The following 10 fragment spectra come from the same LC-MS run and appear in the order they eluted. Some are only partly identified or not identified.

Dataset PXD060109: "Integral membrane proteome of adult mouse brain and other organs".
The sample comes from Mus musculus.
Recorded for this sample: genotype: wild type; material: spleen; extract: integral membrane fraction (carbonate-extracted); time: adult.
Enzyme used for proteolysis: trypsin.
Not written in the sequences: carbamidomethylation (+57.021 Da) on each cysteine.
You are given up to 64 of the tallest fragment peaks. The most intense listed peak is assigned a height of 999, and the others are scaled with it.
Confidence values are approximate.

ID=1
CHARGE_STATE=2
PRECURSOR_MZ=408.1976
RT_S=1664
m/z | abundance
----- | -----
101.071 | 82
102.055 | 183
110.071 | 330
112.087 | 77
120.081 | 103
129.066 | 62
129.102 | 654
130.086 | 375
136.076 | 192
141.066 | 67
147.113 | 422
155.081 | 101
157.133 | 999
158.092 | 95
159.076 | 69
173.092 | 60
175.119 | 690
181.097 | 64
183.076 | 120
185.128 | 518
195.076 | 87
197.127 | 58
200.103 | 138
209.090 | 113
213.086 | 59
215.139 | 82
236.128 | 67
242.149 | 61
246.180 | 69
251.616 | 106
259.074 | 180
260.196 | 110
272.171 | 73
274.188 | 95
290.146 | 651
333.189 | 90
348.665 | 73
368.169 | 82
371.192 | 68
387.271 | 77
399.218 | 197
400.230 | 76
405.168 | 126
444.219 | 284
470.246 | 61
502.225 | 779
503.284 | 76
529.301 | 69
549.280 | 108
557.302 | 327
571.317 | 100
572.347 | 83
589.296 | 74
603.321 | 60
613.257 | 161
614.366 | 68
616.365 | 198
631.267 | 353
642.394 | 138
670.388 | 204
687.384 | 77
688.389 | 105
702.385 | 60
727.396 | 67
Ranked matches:
  ALEPDDR [99%]
Explained intensity: 41% | Backbone bonds with an ion: 5 of 6 | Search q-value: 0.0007 | Species: Mus musculus
Ions assigned: 102.055 = immonium E; 112.087 = immonium R-NH3; 157.133 = a2; 158.092 = y1-NH3; 175.119 = y1; 185.128 = b2; 251.616 = y4^2; 290.146 = y2; 405.168 = y3; 502.225 = y4; 613.257 = y5-H2O; 631.267 = y5

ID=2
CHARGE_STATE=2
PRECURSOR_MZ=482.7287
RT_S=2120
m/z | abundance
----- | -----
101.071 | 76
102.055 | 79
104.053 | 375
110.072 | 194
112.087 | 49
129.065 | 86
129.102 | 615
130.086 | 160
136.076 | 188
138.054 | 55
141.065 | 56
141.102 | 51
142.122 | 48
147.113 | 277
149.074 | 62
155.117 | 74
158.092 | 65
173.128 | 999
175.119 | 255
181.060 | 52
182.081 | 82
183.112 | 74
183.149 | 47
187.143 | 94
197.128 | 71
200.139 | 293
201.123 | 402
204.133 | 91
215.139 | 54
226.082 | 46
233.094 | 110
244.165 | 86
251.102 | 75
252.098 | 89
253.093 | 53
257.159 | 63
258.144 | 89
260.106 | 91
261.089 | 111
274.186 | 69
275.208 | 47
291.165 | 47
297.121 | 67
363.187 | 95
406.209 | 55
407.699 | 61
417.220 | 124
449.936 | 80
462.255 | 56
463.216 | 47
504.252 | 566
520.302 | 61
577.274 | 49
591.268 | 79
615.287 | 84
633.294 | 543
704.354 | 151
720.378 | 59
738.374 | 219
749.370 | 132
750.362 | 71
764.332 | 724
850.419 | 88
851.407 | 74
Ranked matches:
  SLMESGANR [99%]
Explained intensity: 50% | Backbone bonds with an ion: 5 of 8 | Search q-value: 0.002 | Species: Mus musculus
Ions assigned: 101.071 = int. GA-CO; 102.055 = immonium E; 104.053 = immonium M; 112.087 = immonium R-NH3; 129.065 = int. GA; 158.092 = y1-NH3; 173.128 = a2; 175.119 = y1; 183.112 = b2-H2O; 201.123 = b2; 233.094 = int. ME-CO; 261.089 = int. ME; 417.220 = y4; 504.252 = y5; 615.287 = y6-H2O; 633.294 = y6; 764.332 = y7
Likely co-fragmented peptide: ITTADVSEK, 2+, precursor 482.25. Ions: 147.113 = y1; 215.139 = b2; 363.187 = y3; 462.255 = y4; 749.370 = y7; 850.419 = y8

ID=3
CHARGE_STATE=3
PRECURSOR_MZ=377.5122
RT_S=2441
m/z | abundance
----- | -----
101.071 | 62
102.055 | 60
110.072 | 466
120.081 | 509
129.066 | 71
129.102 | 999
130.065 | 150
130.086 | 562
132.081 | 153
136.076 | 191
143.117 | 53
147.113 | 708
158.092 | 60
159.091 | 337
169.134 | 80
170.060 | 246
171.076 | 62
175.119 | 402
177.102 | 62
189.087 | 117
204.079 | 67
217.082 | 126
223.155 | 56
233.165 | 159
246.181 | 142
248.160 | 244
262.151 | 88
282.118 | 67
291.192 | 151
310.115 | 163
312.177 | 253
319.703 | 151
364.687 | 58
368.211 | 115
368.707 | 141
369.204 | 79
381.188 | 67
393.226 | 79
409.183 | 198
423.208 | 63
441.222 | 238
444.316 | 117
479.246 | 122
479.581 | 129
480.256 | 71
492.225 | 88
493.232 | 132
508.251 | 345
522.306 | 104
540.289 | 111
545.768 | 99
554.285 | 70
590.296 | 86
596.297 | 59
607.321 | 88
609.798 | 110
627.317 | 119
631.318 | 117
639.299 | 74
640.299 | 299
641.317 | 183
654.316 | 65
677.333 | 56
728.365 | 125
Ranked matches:
  WSETSVEHR [99%]
Explained intensity: 21% | Backbone bonds with an ion: 6 of 8 | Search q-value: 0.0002 | Species: Mus musculus
Ions assigned: 102.055 = immonium E; 110.072 = immonium H; 158.092 = y1-NH3; 159.091 = immonium W; 175.119 = y1; 312.177 = y2; 364.687 = y6^2; 423.208 = y3-H2O; 441.222 = y3; 540.289 = y4; 627.317 = y5; 728.365 = y6

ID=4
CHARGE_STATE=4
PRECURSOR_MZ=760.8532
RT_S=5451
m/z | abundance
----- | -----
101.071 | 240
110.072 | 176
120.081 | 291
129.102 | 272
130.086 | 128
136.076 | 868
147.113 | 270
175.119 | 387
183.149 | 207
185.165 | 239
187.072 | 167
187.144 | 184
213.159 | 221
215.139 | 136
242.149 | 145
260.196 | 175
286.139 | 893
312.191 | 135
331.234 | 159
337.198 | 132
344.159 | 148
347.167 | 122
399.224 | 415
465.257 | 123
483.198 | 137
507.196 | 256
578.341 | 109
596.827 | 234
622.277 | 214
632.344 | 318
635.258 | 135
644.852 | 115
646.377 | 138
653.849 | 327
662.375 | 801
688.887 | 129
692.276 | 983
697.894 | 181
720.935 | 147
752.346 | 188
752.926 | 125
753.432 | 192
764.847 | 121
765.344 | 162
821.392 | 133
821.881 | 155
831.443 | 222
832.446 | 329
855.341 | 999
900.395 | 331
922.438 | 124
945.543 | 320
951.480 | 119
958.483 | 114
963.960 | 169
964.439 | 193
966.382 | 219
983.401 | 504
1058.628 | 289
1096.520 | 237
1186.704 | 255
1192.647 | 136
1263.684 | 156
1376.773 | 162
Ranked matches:
  ADVIVADPHLQHGDDPYTLQYGQCGDR [90%]
Explained intensity: 48% | Backbone bonds with an ion: 11 of 26 | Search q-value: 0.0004
Ions assigned: 101.071 = immonium Q; 110.072 = immonium H; 136.076 = immonium Y; 175.119 = y1; 185.165 = int. VI-CO; 187.072 = b2; 187.144 = int. TL-CO; 213.159 = int. VI; 215.139 = int. TL; 242.149 = int. LQ; 286.139 = b3; 347.167 = y3; 399.224 = b4; 483.198 = y8-H2O^2; 507.196 = y4; 635.258 = y5; 692.276 = y6; 855.341 = y7; 922.438 = b17^2; 963.960 = b18-H2O^2; 964.439 = b18-NH3^2; 966.382 = y8-NH3; 983.401 = y8

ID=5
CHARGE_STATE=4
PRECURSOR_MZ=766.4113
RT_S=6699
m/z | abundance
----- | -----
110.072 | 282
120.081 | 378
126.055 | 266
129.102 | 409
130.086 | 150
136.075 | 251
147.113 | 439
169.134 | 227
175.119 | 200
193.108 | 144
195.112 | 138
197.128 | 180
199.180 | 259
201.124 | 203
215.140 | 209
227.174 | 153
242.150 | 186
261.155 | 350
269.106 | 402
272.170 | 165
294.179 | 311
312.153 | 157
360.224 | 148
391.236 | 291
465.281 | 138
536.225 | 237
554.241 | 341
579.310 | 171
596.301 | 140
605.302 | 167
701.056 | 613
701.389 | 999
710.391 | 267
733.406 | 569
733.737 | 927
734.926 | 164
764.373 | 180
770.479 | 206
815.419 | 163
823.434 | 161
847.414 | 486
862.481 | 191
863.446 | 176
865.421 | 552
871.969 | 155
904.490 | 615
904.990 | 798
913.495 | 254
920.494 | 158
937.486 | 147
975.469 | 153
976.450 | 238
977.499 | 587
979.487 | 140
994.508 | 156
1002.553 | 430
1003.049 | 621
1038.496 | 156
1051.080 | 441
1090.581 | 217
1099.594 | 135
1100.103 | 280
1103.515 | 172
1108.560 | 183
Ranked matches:
  HMPTSPITPPPVPGERPPSSMVPSILVNK [90%]
Explained intensity: 63% | Backbone bonds with an ion: 11 of 28 | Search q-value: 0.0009 | Species: Mus musculus
Ions assigned: 110.072 = immonium H; 129.102 = y1-H2O; 130.086 = y1-NH3; 147.113 = y1; 261.155 = y2; 269.106 = b2; 294.179 = int. PPV; 360.224 = y3; 391.236 = int. PPPV; 536.225 = b5-H2O; 554.241 = b5; 579.310 = y11-NH3^2; 701.056 = y20^3; 701.389 = y20^3 iso1; 733.406 = y21^3; 733.737 = y21^3 iso1; 764.373 = b7; 770.479 = y7; 847.414 = b8-H2O; 865.421 = b8; 904.490 = y17^2; 904.990 = y17^2 iso1; 979.487 = b19-H2O^2; 1002.553 = y19^2; 1003.049 = y19^2 iso1; 1051.080 = y20^2; 1090.581 = y21-H2O^2; 1099.594 = y21^2; 1100.103 = y21^2 iso1
Likely co-fragmented peptide: IITHPNFNGNTLDNDIM[Oxidation]LIK, 3+, precursor 767.06. Ions: 227.174 = b2; 465.281 = b4; 937.486 = b8; 977.499 = y8; 994.508 = b9; 1108.560 = b10

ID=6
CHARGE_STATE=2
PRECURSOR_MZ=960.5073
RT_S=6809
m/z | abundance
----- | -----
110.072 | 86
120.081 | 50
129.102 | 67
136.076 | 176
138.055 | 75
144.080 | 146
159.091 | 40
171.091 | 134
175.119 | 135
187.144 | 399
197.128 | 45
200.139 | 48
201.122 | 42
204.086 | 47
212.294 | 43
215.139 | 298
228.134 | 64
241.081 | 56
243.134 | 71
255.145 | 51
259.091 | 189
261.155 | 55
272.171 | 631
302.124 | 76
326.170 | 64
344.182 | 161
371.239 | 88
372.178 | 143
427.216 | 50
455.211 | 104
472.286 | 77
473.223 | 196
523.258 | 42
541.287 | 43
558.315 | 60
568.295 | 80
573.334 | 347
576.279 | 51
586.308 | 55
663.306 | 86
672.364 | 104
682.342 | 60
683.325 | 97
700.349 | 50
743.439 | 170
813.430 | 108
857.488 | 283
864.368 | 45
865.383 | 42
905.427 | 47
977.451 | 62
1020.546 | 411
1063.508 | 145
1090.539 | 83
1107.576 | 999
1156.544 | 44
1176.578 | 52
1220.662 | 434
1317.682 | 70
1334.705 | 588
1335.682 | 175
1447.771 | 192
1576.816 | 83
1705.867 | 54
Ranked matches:
  TLEELNLSYNGITTVPR [99%]
Explained intensity: 77% | Backbone bonds with an ion: 14 of 16 | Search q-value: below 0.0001 | Species: Mus musculus
Ions assigned: 136.076 = immonium Y; 175.119 = y1; 187.144 = a2; 197.128 = b2-H2O; 200.139 = int. LN-CO; 201.122 = int. LS; 215.139 = b2; 228.134 = int. LN; 241.081 = int. EE-H2O; 243.134 = int. LE; 255.145 = y2-NH3; 259.091 = int. EE; 272.171 = y2; 326.170 = b3-H2O; 344.182 = b3; 371.239 = y3; 372.178 = int. LEE; 455.211 = b4-H2O; 472.286 = y4; 473.223 = b4; 558.315 = a5; 568.295 = b5-H2O; 573.334 = y5; 586.308 = b5; 682.342 = b6-H2O; 683.325 = b6-NH3; 700.349 = b6; 743.439 = y7; 813.430 = b7; 857.488 = y8; 1020.546 = y9; 1107.576 = y10; 1220.662 = y11; 1317.682 = y12-NH3; 1334.705 = y12; 1576.816 = y14; 1705.867 = y15

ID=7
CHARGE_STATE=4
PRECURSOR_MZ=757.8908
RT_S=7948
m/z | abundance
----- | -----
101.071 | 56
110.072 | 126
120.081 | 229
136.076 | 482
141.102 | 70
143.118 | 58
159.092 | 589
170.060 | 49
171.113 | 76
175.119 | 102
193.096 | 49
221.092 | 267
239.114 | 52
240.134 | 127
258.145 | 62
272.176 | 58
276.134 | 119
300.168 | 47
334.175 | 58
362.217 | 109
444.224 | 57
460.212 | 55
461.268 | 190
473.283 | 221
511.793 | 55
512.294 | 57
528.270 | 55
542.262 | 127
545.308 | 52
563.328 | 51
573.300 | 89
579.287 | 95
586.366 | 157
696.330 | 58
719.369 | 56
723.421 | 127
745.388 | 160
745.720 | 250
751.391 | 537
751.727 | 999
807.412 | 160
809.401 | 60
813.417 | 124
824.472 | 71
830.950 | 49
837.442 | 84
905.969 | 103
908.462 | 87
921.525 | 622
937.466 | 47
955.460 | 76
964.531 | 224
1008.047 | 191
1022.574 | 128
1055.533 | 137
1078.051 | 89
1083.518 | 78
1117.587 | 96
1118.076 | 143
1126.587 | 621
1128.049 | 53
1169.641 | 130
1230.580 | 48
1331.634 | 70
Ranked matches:
  YGLGSLWPGSSLHTQFQFTPTHLGLQR [99%]
Explained intensity: 76% | Backbone bonds with an ion: 15 of 26 | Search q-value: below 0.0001 | Species: Mus musculus
Ions assigned: 101.071 = immonium Q; 110.072 = immonium H; 120.081 = immonium F; 136.076 = immonium Y; 143.118 = int. GL-CO; 159.092 = immonium W; 171.113 = int. GL; 175.119 = y1; 193.096 = a2; 221.092 = b2; 239.114 = int. HT; 240.134 = int. LGS-H2O; 258.145 = int. LGS; 272.176 = int. LW-CO; 276.134 = int. QF; 300.168 = int. LW; 334.175 = b3; 362.217 = y6^2; 444.224 = int. GSLW; 461.268 = y8^2; 473.283 = y4; 511.793 = y9^2; 512.294 = y9^2 iso1; 573.300 = b6-H2O; 579.287 = int. PGSSLH; 586.366 = y5; 723.421 = y6; 751.391 = y20^3; 751.727 = y20^3 iso1; 813.417 = y21^3; 824.472 = y7; 837.442 = y14^2; 905.969 = y15^2; 921.525 = y8; 1022.574 = y9; 1078.051 = y19^2; 1118.076 = y20-NH3^2; 1126.587 = y20^2; 1169.641 = y10

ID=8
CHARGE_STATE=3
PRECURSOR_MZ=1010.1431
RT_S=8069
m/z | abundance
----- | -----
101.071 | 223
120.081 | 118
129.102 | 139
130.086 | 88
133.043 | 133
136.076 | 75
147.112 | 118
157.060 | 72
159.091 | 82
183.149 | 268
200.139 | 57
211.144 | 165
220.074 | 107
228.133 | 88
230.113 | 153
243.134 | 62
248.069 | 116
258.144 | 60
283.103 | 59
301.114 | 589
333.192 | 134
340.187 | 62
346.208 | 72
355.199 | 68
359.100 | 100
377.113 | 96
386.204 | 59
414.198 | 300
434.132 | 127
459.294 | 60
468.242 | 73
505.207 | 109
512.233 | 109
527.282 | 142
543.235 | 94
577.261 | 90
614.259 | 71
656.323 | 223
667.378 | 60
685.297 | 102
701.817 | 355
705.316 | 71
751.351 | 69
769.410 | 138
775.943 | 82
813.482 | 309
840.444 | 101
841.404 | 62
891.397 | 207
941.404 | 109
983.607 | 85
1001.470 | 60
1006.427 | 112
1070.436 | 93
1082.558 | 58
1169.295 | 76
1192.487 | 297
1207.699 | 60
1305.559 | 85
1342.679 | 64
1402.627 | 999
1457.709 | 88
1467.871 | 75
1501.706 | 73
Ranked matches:
  DGQILELADNTQTQVPLGEDWQDEWK [99%]
Explained intensity: 64% | Backbone bonds with an ion: 15 of 25 | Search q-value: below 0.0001 | Species: Mus musculus
Ions assigned: 101.071 = immonium Q; 129.102 = y1-H2O; 130.086 = y1-NH3; 147.112 = y1; 159.091 = immonium W; 183.149 = int. PL-CO; 200.139 = int. QV-CO; 211.144 = int. PL; 228.133 = int. QV; 230.113 = int. TQ; 243.134 = int. LE; 283.103 = b3-H2O; 301.114 = b3; 333.192 = y2; 386.204 = a4; 414.198 = b4; 512.233 = int. PLGED; 527.282 = b5; 577.261 = y4; 656.323 = b6; 701.817 = y11^2; 705.316 = y5; 751.351 = y12^2; 769.410 = b7; 840.444 = b8; 891.397 = y6; 1006.427 = y7; 1192.487 = y9; 1402.627 = y11; 1501.706 = y12

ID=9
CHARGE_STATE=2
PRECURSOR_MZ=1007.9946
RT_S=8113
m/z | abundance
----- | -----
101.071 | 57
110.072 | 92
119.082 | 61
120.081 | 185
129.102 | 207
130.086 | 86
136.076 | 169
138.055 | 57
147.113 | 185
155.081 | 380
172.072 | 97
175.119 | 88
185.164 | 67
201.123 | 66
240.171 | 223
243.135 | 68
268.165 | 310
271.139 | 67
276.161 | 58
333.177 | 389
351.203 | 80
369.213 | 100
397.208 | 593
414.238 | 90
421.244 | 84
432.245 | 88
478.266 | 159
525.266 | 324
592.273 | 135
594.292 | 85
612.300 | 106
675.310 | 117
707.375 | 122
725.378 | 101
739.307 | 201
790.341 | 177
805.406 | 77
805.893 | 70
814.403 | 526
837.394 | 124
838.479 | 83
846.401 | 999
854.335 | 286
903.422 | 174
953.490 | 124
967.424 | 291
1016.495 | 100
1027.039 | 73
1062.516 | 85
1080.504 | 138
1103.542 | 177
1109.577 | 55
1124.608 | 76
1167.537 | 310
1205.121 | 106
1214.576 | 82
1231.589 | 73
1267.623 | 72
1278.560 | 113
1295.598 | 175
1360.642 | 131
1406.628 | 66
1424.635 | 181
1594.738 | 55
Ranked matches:
  [Gln->pyro-Glu]-QVIPGLEQSLLDM[Oxidation]CVGEK [99%]
Explained intensity: 74% | Backbone bonds with an ion: 14 of 17 | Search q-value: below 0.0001 | Species: Mus musculus
Ions assigned: 101.071 = immonium Q; 129.102 = y1-H2O; 130.086 = y1-NH3; 147.113 = y1; 155.081 = int. PG; 201.123 = int. SL; 243.135 = int. LE; 268.165 = int. IPG; 333.177 = y3; 397.208 = int. PGLE; 414.238 = y4-H2O; 421.244 = b4; 432.245 = y4; 478.266 = b5; 525.266 = int. PGLEQ; 592.273 = y5; 612.300 = int. PGLEQS; 675.310 = y6-CH4SO; 739.307 = y6; 790.341 = y7-CH4SO; 814.403 = y15-CH4SO^2; 837.394 = y15-H2O^2; 846.401 = y15^2; 854.335 = y7; 903.422 = y8-CH4SO; 967.424 = y8; 1080.504 = y9; 1103.542 = y10-CH4SO; 1167.537 = y10; 1231.589 = y11-CH4SO; 1278.560 = y11-NH3; 1295.598 = y11; 1360.642 = y12-CH4SO; 1406.628 = y12-H2O; 1424.635 = y12; 1594.738 = y14

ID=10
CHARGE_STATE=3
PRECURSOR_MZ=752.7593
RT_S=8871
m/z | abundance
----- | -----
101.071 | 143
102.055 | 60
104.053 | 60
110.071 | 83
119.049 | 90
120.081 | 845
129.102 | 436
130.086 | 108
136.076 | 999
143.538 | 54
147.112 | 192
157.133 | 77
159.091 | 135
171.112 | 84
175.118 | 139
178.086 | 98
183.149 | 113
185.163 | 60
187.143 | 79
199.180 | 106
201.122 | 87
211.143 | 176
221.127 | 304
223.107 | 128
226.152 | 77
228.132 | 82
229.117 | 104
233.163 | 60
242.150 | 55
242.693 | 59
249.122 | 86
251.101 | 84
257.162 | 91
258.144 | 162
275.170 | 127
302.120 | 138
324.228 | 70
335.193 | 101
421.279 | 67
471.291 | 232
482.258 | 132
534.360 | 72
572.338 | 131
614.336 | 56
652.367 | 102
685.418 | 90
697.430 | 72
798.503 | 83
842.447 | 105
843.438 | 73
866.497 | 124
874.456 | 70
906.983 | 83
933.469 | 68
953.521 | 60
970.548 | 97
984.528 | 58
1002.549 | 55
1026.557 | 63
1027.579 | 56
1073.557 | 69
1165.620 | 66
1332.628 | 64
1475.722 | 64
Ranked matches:
  LLQQMIDIALDGFLLTPVQK [45%]
  LLQQMIDIAIDGFLLTPVQK [45%]
Ions assigned for the first candidate: 101.071 = immonium Q; 104.053 = immonium M; 120.081 = immonium F; 129.102 = y1-H2O; 130.086 = y1-NH3; 147.112 = y1; 199.180 = a2; 257.162 = y2-H2O; 258.144 = y2-NH3; 275.170 = y2; 471.291 = y4; 572.338 = y5; 614.336 = b5; 685.418 = y6; 798.503 = y7; 842.447 = b7; 1026.557 = b9